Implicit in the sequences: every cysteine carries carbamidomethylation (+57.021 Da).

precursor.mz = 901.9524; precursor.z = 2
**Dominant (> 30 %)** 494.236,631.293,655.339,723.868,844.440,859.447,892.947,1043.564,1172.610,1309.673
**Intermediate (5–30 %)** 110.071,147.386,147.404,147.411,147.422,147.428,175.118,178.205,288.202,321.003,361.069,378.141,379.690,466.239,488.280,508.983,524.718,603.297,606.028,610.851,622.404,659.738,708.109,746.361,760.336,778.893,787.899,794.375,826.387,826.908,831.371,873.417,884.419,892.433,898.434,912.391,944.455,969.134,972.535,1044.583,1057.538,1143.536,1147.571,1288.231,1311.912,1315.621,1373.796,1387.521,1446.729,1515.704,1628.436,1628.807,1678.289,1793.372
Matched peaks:
y1 +R 175.118
y2 +I 288.202
y4 +AE 488.280
y6 +EE 746.361
y7 +I 859.447
y8 +I 972.535
y9 +A 1043.564
y10 +E 1172.610
y11 +H 1309.673
y11(2+) 655.339
y12 +H 1446.729
y12(2+) 723.868
y13(2+) +Q 787.899
y14(2+) +L 844.440
b4 494.236
b5 +H 631.293
b6 +E 760.336
b7 +A 831.371
b8 +I 944.455
b9 +I 1057.538
b11 +EE 1315.621
b13 +AE 1515.704
y13-H2O(2+) 778.893
a4 466.239
a5 603.297
prec-H2O(2+) 892.947
immonium H 110.071
Assignment: DLQHHEAIIEEAEIR, secure, 99%
PTMs: none
Matched intensity: 70%
Bond coverage: 12 of 14
Measured neutral mass: 1801.890 Da
Order not shown by the fragments: A12-E13

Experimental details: Sample conditions: run type: standard. Fragmentation mode: HCD. No biological sample was used; the peptides were synthesised.